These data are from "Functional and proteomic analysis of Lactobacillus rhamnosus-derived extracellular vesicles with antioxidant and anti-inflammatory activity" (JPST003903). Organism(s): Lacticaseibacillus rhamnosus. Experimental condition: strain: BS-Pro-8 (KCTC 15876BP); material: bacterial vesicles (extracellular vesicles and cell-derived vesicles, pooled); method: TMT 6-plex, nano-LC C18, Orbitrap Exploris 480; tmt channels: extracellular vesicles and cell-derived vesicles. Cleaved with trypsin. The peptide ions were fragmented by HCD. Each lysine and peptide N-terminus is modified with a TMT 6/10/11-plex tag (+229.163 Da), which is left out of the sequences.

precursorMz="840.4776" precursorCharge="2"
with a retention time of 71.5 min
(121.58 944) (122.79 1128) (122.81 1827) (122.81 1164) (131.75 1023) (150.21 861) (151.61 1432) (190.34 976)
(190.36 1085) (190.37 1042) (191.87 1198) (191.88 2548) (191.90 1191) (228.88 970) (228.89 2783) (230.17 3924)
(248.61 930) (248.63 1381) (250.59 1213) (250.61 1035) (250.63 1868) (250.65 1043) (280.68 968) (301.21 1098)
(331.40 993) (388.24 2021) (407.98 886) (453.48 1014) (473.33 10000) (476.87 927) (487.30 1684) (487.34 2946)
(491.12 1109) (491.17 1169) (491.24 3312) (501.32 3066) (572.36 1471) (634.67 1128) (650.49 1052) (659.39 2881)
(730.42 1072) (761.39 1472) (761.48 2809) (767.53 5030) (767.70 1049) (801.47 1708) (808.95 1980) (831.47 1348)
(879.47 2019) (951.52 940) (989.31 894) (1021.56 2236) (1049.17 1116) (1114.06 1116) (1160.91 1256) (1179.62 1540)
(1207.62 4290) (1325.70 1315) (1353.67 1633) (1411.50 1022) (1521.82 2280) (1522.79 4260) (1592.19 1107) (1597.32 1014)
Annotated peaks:
mz,ion
473.33,y2 +PK
730.42,y5 +AGE
801.47,y6 +A
1179.62,y10
301.21,b1 +A
388.24,b2 +S
501.32,b3 +I
572.36,b4 +A
659.39,b5 +S
879.47,b7 +GY
1021.56,b9 +AA
1207.62,b11 +GE
831.47,p-H2O++
230.17,whole tag
Peptide: ASIASGYAAGEPK (99%)
Formula: C69[13C]8H124N16[15N]2O23
Precursor error: +6.6 ppm
Share of listed intensity explained: 34%
Bonds covered: 9 of 12
Measured neutral mass: 1678.941 Da